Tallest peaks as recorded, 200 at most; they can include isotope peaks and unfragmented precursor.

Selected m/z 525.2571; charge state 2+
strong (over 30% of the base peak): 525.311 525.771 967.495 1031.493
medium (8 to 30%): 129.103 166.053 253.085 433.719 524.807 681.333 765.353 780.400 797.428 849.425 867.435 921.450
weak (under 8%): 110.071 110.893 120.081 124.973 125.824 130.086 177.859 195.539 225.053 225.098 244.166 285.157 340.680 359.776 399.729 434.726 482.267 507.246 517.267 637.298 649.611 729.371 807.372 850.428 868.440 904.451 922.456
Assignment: QGVQREVSM[Oxidation] [0.99]
Chemical formula: C41H72N14O16S | Calculated monoisotopic mass: 1048.4971 Da | Error: +2.4 ppm | Matched intensity: 27% | Source protein: EMILIN-2 (EMILIN2, Q9BXX0) | Protein positions: 693-701 | Taxon: Homo sapiens | Neutral mass: 1048.500 Da
Peak identities: 166.053 y1 +M[Oxidation] | 253.085 y2 +S | 637.298 y5 +REV | 765.353 y6 +Q | 921.450 y8 +GV | 285.157 b3 +QGV | 797.428 b7 | 681.333 b6-NH3 | 340.680 b6-H2O^2 | 780.400 b7-NH3 | 867.435 b8-NH3 | 868.440 b8-NH3+i | 922.456 y8+i

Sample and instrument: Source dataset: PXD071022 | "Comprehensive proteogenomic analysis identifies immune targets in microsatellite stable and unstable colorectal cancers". The origin of the sample is Homo sapiens. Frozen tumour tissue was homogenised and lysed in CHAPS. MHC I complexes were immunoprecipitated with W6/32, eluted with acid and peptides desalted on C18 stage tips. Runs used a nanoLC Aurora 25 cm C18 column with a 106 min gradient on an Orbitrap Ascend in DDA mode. Experimental condition: material: primary tumor tissue (colon); clinical group: colorectal adenocarcinoma; extract: HLA class I peptides (W6/32 immunoprecipitation). Peptides analyzed as is, no protease digest. Spectra were acquired on Orbitrap Ascend.